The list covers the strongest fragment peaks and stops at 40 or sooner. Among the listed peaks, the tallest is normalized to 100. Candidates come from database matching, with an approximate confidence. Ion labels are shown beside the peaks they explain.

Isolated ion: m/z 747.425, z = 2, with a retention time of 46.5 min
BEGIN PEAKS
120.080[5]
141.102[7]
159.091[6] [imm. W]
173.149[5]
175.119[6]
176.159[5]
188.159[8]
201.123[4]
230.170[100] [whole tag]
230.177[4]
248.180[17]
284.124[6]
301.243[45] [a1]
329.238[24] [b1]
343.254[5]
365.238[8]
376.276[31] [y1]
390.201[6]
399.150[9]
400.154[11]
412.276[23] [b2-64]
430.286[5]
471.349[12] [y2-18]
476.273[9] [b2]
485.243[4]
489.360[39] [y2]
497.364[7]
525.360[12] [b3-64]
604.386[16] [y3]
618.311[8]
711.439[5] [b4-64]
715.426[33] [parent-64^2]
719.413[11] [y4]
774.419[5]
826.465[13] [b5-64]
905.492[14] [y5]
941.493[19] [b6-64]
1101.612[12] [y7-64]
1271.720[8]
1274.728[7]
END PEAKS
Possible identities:
1. (tmt)-VM(ox)IWDDLK(tmt)	very high, 99%
PTMs: a TMT 6/10/11-plex tag on the N-terminus, oxidation on M2 and a TMT 6/10/11-plex tag on K8
Neutral mass: 1492.835 Da

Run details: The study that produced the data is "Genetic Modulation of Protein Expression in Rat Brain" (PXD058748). The sample was taken from Rattus norvegicus. Experimental condition: material: whole brain. The proteins had been digested by trypsin. For these measurements the instrument was Orbitrap Fusion and fragmentation was done by HCD.